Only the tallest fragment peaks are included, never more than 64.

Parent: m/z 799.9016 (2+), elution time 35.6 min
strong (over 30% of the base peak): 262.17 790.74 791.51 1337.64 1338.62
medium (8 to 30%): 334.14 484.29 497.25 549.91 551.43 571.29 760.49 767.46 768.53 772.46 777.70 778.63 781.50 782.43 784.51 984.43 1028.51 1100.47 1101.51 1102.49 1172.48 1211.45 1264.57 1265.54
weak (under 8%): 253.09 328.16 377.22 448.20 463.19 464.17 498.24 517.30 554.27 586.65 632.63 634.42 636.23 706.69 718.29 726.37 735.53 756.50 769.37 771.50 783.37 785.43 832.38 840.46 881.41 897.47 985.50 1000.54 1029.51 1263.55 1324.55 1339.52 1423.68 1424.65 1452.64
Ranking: {"(pyro)-QAVSELRNFPPDSR": "99%"}
Modifications: cyclisation to pyroglutamate on the N-terminus
Monoisotopic mass: 1597.7849 Da
Error: +2.4 ppm
Explained intensity: 50%
Cleavages seen: 7 of 13
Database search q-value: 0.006
Residues the ladder does not order: Q1-E5, L6-R7
Explained peaks: y2 +SR (262.17); y3 +D (377.22); y5 +PP (571.29); y6 +F (718.29); y7 +N (832.38); y9 +LR (1101.51); y9++ (551.43); b5 (498.24); b7 +LR (767.46); b8 +N (881.41); b9 +F (1028.51); b12 +PPD (1337.64); b13 +S (1424.65); y5-NH3 (554.27); a9 (1000.54); precursor-H2O++ (790.74); b7 M+1 (768.53); b9 M+1 (1029.51); y9 M+1 (1102.49); b12 M+1 (1338.62)

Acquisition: Sample details: run type: standard; material: synthetic tryptic peptide pool. How were the spectra acquired? On Orbitrap Fusion ETD, using CID. Fragments were measured at unit resolution, so match them within 0.5 m/z. Sample: chemically synthesised peptides.